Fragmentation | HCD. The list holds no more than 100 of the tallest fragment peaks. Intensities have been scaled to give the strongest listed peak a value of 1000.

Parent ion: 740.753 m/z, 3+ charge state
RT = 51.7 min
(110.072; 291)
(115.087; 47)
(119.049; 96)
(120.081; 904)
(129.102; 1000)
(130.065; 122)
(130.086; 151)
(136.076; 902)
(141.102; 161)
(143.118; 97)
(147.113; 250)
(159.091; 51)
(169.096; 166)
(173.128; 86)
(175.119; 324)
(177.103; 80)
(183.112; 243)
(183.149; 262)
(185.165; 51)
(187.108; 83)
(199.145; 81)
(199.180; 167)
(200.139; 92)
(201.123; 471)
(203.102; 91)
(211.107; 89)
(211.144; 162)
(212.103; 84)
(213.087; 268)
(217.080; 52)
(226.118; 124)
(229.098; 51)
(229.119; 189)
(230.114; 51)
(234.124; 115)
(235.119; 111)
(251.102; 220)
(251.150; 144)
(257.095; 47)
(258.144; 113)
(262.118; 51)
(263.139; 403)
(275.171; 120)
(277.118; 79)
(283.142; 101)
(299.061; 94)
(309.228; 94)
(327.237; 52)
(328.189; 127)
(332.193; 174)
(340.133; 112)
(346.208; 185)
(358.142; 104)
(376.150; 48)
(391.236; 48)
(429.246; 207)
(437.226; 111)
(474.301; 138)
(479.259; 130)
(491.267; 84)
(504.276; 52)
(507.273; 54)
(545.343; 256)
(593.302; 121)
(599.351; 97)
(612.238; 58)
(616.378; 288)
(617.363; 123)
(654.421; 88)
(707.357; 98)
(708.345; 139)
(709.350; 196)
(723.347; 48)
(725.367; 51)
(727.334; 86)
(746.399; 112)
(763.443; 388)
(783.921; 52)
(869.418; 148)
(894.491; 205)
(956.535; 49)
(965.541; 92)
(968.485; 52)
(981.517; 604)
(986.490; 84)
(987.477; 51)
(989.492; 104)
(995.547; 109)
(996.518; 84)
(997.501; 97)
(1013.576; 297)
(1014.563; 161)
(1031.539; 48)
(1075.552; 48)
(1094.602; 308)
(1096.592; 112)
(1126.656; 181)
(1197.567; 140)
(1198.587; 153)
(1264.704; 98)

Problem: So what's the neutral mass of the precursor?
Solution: 2219.237 Da, which is the difference m/z − 1.00728 multiplied by 3.

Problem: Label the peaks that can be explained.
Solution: {"120.081": "F immonium", "129.102": "y1-H2O", "130.086": "y1-NH3", "147.113": "y1", "200.139": "y2-H2O", "201.123": "y2-NH3", "211.144": "b2-NH3", "258.144": "y3-NH3", "275.171": "y3", "309.228": "b3-H2O", "327.237": "b3", "328.189": "internal-VLD", "346.208": "y4", "474.301": "y5", "491.267": "y10(2+)", "545.343": "y6", "599.351": "y7-NH3", "616.378": "y7", "654.421": "b6", "746.399": "y16-H2O(2+)", "763.443": "y8", "783.921": "y17(2+)", "894.491": "y9", "956.535": "b10", "981.517": "y10", "995.547": "b11-H2O", "996.518": "b11-NH3", "1013.576": "b11", "1094.602": "y11", "1126.656": "b12", "1264.704": "y13"}

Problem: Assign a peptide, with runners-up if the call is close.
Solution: KVVLDVGSGTGILSMFAAKAGAK
Conf.: 0.99

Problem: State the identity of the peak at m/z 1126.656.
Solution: The ion b12 gives the peak at m/z 1126.656; it corresponds to the first 12 residues (KVVLDVGSGTGI), charge 1+.

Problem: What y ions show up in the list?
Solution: y1, y3, y4, y5, y6, y7, y8, y9, y10, y11, y13 and y17.